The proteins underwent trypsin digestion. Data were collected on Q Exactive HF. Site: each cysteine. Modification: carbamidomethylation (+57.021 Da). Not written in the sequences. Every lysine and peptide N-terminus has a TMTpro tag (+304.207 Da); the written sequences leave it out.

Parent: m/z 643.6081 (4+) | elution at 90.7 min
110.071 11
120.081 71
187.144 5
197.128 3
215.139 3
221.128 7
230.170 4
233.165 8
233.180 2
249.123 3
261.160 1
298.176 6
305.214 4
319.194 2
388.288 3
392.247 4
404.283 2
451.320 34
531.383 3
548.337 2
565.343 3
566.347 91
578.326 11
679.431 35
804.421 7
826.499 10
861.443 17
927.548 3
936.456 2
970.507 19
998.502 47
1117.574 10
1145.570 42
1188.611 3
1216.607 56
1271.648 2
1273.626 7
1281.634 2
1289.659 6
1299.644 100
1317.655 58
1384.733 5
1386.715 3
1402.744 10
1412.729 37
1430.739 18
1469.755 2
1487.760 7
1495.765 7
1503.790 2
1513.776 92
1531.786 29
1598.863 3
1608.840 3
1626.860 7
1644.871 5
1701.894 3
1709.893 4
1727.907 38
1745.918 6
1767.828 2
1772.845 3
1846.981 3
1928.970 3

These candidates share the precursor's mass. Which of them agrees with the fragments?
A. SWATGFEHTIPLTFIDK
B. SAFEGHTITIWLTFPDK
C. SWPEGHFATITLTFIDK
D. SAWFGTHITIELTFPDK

Choice C, SWPEGHFATITLTFIDK. The matched b and y ions number 10 for A, 3 for B, 17 for C and 3 for D.

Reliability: 0.99
Peak annotations:
| m/z | ion |
|---|---|
| 451.320 | y1+ |
| 566.347 | y2+ |
| 679.431 | y3+ |
| 826.499 | y4+ |
| 927.548 | y5+ |
| 392.247 | b1+ |
| 578.326 | b2+ |
| 804.421 | b4+ |
| 861.443 | b5+ |
| 998.502 | b6+ |
| 1145.570 | b7+ |
| 1216.607 | b8+ |
| 1317.655 | b9+ |
| 1430.739 | b10+ |
| 1531.786 | b11+ |
| 1644.871 | b12+ |
| 1745.918 | b13+ |
| 548.337 | y2-H2O+ |
| 1299.644 | b9-H2O+ |
| 1412.729 | b10-H2O+ |
| 1513.776 | b11-H2O+ |
| 1626.860 | b12-H2O+ |
| 1727.907 | b13-H2O+ |
| 970.507 | a6+ |
| 1117.574 | a7+ |
| 1188.611 | a8+ |
| 1289.659 | a9+ |
| 1402.744 | a10+ |
| 1503.790 | a11+ |
| 187.144 | internal TI-CO |
| 197.128 | internal TI-H2O |
| 215.139 | internal TI |
| 221.128 | internal TF-CO |
| 233.165 | internal FI-CO |
| 249.123 | internal TF |
| 261.160 | internal FI |
| 110.071 | immonium H |
| 120.081 | immonium F |
| 305.214 | intact tag |